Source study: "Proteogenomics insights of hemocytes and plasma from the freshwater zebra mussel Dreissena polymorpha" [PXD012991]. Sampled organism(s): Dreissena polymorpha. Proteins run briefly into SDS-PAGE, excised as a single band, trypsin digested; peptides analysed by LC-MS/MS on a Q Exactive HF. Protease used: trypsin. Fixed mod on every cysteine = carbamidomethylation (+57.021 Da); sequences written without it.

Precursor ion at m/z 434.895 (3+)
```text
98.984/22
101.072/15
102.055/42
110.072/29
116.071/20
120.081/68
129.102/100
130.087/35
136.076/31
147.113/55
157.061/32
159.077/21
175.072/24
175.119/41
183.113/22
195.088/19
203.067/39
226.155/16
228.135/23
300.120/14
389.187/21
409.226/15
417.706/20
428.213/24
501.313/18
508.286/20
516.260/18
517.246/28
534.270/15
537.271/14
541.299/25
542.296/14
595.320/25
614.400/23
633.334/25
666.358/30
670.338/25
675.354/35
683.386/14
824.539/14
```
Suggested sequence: KPDSIEVQQMK
Estimated confidence: 0.99
Modified residues: none | Matched intensity: 42% | Backbone bonds with an ion: 6 of 10 | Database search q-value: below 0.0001 | Protein: FERM domain-containing protein (DPMN_055454, A0A9D4CQT9) | Position in protein: 296-306 | Protein's organism: Dreissena polymorpha | Measured neutral mass: 1301.663 Da
Peak assignments:
```text
98.984/22 [unknown]
101.072/15 [imm(Q)]
102.055/42 [imm(E)]
110.072/29 [unknown]
116.071/20 [unknown]
120.081/68 [unknown]
129.102/100 [y1-H2O]
130.087/35 [y1-NH3]
136.076/31 [unknown]
147.113/55 [y1]
157.061/32 [unknown]
159.077/21 [unknown]
175.072/24 [unknown]
175.119/41 [unknown]
183.113/22 [unknown]
195.088/19 [unknown]
203.067/39 [unknown]
226.155/16 [b2]
228.135/23 [unknown]
300.120/14 [int. PDS]
389.187/21 [y3-NH3]
409.226/15 [unknown]
417.706/20 [unknown]
428.213/24 [b4]
501.313/18 [unknown]
508.286/20 [unknown]
516.260/18 [y4-H2O]
517.246/28 [y4-NH3]
534.270/15 [y4]
537.271/14 [unknown]
541.299/25 [b5]
542.296/14 [unknown]
595.320/25 [unknown]
614.400/23 [unknown]
633.334/25 [y5]
666.358/30 [unknown]
670.338/25 [b6]
675.354/35 [unknown]
683.386/14 [unknown]
824.539/14 [unknown]
```